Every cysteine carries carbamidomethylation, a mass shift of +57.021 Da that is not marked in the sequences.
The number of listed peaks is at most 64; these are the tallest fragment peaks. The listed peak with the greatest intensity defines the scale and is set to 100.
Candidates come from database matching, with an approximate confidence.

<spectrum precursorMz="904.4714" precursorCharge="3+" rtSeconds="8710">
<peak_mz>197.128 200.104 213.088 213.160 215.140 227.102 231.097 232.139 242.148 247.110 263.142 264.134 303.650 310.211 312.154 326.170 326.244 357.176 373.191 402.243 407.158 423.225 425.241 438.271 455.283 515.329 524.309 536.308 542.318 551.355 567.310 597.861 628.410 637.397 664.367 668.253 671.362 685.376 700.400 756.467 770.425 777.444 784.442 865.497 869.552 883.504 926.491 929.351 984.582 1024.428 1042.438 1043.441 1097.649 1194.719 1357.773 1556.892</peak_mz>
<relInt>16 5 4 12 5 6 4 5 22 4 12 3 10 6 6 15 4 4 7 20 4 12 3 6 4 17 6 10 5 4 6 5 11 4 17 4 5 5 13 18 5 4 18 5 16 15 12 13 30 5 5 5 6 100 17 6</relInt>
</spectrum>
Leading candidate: ETEYYDQILAQYPIDLQILGIGR
Confidence in the match: 99%
PTMs: none; Bonds covered: 14 of 22; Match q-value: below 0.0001; From protein: Glucosamine-6-phosphate deaminase (nagB, Q8DV70); Residues: 105-127; Precursor neutral mass: 2710.392 Da; Residues the ladder does not order: E1-T2, E3-Q7, A10-Q11, G20-I21, G22-R23
Marked peaks:
mz,ion
232.139,y2
402.243,y4
515.329,y5
628.410,y6
756.467,y7
869.552,y8
984.582,y9
1097.649,y10
1194.719,y11
597.861,y11^2
1357.773,y12
1556.892,y14
231.097,b2
929.351,b7
1042.438,b8
770.425,y14-NH3^2
883.504,y16-NH3^2
213.088,b2-H2O
668.253,b5-H2O
1024.428,b8-H2O
200.104,internal AQ
242.148,internal QI
326.170,internal PID
357.176,internal DQI
407.158,internal YDQ
567.310,internal PIDLQ
1043.441,b8 iso1

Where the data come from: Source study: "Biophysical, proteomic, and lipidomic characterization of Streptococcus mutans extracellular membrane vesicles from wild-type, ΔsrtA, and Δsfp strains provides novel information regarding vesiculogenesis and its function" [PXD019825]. The material is from Streptococcus mutans serotype C. Conditions of this sample: material: cytoplasmic membrane; medium: Terleckyj defined medium; genotype: sfp deletion. Proteins were proteolysed with trypsin. For these measurements the instrument was Q Exactive HF.